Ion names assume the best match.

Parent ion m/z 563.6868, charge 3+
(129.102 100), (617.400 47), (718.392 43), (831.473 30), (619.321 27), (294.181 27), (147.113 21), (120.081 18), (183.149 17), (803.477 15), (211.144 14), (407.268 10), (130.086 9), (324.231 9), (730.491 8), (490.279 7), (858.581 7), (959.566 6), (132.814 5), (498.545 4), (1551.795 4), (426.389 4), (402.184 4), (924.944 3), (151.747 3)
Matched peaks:
ion	m/z
y1 +K	147.113
y2 +F	294.181
y3 +L	407.268
y5 +PI	617.400
y6 +I	730.491
y7 +K	858.581
b4	490.279
b5 +E	619.321
b6 +V	718.392
b7 +I	831.473
b8 +K	959.566
y1-H2O	129.102
y1-NH3	130.086
a7	803.477
internal IP-CO	183.149
internal IP	211.144
internal IPI	324.231
Imm-F	120.081
Potential peptides:
1) RIGYEVIKIPILFK: 99%
Modified residues: none
Precursor error: -0.2 ppm
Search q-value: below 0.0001
Protein's organism: Nitrososphaera viennensis
Residues whose order the peaks leave open: R1-Y4, P10-I11

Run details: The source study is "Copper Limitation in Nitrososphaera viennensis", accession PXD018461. Taxonomy: Nitrososphaera viennensis EN76. Conditions of this sample: strain: EN76; material: cells; treatment: copper limitation (TETA chelator); time: 13 days; extract: TRIzol protein extract. Peptides were generated by digestion with trypsin. Measured on Q Exactive Plus. Processing: isotope clusters collapsed and converted to charge 1; other peaks left as measured.